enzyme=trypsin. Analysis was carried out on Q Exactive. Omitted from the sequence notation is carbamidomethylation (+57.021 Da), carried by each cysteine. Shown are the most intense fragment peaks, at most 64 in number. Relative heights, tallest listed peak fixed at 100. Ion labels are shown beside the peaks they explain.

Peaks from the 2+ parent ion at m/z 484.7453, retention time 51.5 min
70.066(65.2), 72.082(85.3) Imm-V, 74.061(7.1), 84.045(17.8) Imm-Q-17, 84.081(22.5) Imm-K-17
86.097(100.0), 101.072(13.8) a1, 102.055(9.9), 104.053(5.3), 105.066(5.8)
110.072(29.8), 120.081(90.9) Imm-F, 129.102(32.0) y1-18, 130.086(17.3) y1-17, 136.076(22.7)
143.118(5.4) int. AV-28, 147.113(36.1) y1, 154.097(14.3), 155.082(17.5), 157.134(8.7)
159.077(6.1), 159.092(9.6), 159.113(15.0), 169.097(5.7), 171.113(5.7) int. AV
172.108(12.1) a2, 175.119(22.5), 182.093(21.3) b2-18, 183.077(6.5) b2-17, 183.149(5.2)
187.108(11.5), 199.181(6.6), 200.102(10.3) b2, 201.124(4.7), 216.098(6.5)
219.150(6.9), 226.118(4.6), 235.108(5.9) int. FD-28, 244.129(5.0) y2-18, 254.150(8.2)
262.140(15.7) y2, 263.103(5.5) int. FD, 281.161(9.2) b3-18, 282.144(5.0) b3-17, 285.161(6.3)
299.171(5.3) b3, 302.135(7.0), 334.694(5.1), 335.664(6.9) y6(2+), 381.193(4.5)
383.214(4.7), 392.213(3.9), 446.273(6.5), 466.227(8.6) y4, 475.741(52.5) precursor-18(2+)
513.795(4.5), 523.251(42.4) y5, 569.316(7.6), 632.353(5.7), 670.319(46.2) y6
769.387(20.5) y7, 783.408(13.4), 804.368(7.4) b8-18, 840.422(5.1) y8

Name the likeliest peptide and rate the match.
QAVFGGFDK
Match confidence: very strong